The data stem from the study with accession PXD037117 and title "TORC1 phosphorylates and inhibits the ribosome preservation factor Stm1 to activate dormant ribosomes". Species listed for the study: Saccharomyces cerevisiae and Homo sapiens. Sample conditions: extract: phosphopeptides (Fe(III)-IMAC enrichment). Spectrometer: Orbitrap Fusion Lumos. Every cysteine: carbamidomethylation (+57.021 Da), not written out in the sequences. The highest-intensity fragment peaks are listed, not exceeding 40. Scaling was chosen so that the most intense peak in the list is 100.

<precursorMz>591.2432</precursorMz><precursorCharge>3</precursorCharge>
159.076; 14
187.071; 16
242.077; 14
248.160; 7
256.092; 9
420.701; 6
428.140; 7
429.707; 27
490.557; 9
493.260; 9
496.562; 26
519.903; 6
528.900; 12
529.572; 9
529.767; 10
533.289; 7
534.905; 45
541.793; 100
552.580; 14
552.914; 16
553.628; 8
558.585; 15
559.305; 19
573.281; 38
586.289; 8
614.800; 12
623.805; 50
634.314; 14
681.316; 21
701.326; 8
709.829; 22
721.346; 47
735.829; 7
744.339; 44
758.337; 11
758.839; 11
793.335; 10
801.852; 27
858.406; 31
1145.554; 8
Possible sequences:
  ADS[Phospho]GDTSSIHSSANNTK: firm
Modifications: phosphorylation on S3 | Monoisotopic mass: 1770.7058 Da | Error: +1.1 ppm | Explained intensity: 56% | Cleavages seen: 10 of 16 | Observed mass: 1770.708 Da
Peak labels: 623.805 y12²⁺ | 721.346 y7 | 744.339 y15-H3PO4²⁺ | 573.281 y11²⁺ | 858.406 y8 | 801.852 y16-H3PO4²⁺ | 429.707 y8²⁺ | 709.829 y14²⁺ | 681.316 y13²⁺ | 187.071 b2 | 558.585 precursor-H3PO4³⁺ | 634.314 y6 | 159.076 a2 | 614.800 y12-H2O²⁺ | 529.767 y10²⁺ | 793.335 y15²⁺ | 256.092 b3-H3PO4 | 1145.554 y11 | 428.140 b5-H3PO4 | 248.160 y2 | 420.701 y8-H2O²⁺